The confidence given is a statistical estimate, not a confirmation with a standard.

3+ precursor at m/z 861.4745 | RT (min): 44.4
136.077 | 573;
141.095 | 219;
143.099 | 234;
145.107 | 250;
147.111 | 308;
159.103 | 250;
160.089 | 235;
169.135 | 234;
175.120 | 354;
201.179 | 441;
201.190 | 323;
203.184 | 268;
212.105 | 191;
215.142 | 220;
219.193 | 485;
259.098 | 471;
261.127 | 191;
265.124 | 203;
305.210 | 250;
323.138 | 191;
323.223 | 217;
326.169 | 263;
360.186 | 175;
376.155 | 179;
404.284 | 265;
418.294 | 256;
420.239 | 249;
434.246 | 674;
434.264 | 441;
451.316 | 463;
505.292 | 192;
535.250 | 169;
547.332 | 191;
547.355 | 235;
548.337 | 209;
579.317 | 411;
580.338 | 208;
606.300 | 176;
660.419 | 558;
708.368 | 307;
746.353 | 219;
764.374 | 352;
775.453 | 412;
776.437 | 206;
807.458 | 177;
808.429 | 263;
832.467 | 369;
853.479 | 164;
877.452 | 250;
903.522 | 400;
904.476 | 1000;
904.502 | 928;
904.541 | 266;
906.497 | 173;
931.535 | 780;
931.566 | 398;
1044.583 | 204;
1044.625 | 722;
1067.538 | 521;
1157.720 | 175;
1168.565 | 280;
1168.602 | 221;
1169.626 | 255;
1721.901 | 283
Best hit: [+304.2054]-EILN[+0.9840]GVILEQTYPVEYIQR
Probability: 0.99
Alternatives: nothing close
Chemical formula: C111[13C]7H188N27[15N]O36 | Share of listed intensity explained: 40% | Protein match: 60S ribosomal export protein NMD3 (Ahy_B03g062945, A0A444ZVS1) | Residues: 213-231 | Protein's organism: Arachis hypogaea | Precursor neutral mass: 2581.402 Da | Order taken from the database: E9-Q10, P13-V14, Y16-Q18
Explained peaks:
| m/z | ion |
|---|---|
| 136.077 | Y immonium |
| 175.120 | y1 |
| 326.169 | internal-PVE |
| 434.264 | b1 |
| 547.332 | b2 |
| 579.317 | y4 |
| 660.419 | b3 |
| 708.368 | y5 |
| 775.453 | b4 |
| 832.467 | b5 |
| 904.476 | y15²⁺ |
| 904.502 | y7 |
| 931.535 | b6 |
| 1044.625 | b7 |
| 1067.538 | y8 |
| 1157.720 | b8 |
| 1168.602 | y9 |

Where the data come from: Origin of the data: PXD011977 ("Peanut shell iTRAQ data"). Sample source (organism): Arachis hypogaea. Conditions of this sample: run type: fraction series; material: shell; extract: high-pH reversed-phase peptide fraction; itraq channels: mixed treatment conditions. Protein cleavage by trypsin. Source instrument: TripleTOF 5600.